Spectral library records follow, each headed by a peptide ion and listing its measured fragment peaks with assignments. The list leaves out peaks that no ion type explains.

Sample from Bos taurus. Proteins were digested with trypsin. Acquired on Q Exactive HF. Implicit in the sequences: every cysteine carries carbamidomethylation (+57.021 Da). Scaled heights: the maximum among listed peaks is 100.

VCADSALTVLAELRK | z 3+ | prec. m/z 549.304
[129.102, 81] = y1-H2O; [147.113, 40] = y1; [232.111, 22] = a2; [256.093, 19] = internal ADS-H2O; [260.106, 42] = b2;
[274.103, 18] = internal ADS; [303.213, 8] = y2; [345.140, 12] = internal ADSA; [347.101, 20] = internal CAD; [365.234, 9] = y6++;
[387.186, 8] = internal DSAL; [416.297, 28] = y3; [434.134, 9] = internal CADS; [470.273, 4] = internal AELR; [512.829, 3] = y9-H2O++;
[521.836, 9] = y9++; [545.340, 34] = y4; [604.240, 13] = b6; [616.377, 86] = y5; [658.382, 20] = y12++;
[693.900, 18] = y13++; [694.404, 19] = y13++ isotope; [729.460, 100] = y6; [773.915, 14] = y14++; [800.362, 15] = b8-H2O;
[828.530, 54] = y7; [929.577, 66] = y8; [1042.662, 35] = y9; [1095.680, 4] = y10-H2O; [1113.698, 5] = y10;
[1200.730, 4] = y11; [1315.764, 4] = y12; [1316.760, 4] = y12 isotope
Confidence in the match: confident